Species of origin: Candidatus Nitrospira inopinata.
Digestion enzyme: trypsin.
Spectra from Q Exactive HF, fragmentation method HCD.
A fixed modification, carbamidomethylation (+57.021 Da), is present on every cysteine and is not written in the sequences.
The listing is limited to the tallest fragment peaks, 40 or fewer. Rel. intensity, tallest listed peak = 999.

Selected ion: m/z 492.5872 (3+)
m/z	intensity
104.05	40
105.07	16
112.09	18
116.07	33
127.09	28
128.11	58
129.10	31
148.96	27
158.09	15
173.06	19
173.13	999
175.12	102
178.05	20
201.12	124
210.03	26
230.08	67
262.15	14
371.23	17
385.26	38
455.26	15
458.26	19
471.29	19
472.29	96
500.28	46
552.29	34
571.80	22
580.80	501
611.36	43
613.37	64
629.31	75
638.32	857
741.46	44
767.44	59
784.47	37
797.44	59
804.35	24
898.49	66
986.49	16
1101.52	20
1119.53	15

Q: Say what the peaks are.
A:
- 175.12: y(1) +R
- 262.15: y(2) +S
- 472.29: y(4) +PI
- 458.26: y(7)^2+ +TWR
- 552.29: y(9)^2+ +GM
- 580.80: y(10)^2+ +G
- 638.32: y(11)^2+ +D
- 201.12: b(2) +SI
- 1101.52: b(10)
- 158.09: y(1)-NH3
- 455.26: y(4)-NH3
- 611.36: y(5)-NH3
- 797.44: y(6)-NH3
- 898.49: y(7)-NH3
- 571.80: y(10)-H2O^2+
- 629.31: y(11)-H2O^2+
- 173.13: a(2)
- 173.06: int. DG
- 230.08: int. DGG
- 104.05: Imm-M
- 112.09: Imm-R-NH3

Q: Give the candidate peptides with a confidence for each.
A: SIDGGMTWRPISR
Certainty: high, 99%

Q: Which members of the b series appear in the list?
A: b2 and b10.

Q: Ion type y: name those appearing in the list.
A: y1, y2, y4, y7, y9, y10 and y11.

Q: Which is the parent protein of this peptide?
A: Photosynthesis system II assembly factor Ycf48/Hcf136-like domain-containing protein (NITINOP_2796, A0A0S4KX13), residues 251 to 263.

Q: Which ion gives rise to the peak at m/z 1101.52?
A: At m/z 1101.52 the ion is b(10), which denotes the first 10 residues (SIDGGMTWRP), charge 1+.